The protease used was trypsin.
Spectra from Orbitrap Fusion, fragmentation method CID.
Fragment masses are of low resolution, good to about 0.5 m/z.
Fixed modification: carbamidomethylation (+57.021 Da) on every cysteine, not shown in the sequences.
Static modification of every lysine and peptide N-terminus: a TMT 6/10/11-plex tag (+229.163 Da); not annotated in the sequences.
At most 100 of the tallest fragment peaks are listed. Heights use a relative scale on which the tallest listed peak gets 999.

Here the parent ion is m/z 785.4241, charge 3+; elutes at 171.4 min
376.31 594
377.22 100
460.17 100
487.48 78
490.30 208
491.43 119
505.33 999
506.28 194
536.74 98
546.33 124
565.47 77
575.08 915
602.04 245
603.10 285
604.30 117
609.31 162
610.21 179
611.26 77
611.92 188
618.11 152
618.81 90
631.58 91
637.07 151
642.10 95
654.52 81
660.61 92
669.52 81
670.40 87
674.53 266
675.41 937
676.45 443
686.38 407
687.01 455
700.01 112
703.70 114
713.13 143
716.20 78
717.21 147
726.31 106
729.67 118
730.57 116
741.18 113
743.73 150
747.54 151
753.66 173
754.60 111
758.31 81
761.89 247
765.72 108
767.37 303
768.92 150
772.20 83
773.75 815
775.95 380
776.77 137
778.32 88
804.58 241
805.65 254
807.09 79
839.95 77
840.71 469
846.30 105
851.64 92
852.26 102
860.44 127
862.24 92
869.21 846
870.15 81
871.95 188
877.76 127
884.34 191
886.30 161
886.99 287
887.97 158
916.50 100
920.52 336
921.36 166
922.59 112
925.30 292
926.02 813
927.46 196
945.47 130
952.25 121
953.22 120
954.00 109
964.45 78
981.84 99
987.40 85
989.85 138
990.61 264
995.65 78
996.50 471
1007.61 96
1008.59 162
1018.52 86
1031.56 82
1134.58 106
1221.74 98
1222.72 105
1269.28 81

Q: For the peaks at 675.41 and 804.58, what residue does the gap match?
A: A difference of 129.17 is observed; it matches glutamate (E), residue mass 129.04.

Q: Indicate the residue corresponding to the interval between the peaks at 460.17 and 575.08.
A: The peaks are 114.91 apart, matching aspartate (D) with residue mass 115.03.

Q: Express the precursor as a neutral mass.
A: M = (m/z − 1.00728) × 3 = 2353.250 Da.

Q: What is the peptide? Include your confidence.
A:
#1 MVDVVFSTLDDVEGLEK | near certain, 99%

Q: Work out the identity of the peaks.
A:
376.31: y1
377.22: y1 isotope
460.17: b2
487.48: y2-18
505.33: y2
506.28: y2 isotope
575.08: b3
674.53: y10(2+) or b4
675.41: y4
676.45: y4 isotope
726.31: b11(2+)
775.95: b12(2+)
804.58: y5
840.71: b13(2+)
869.21: b14(2+)
920.52: b6
921.36: b6 isotope
1007.61: b7
1018.52: y7
1221.74: b9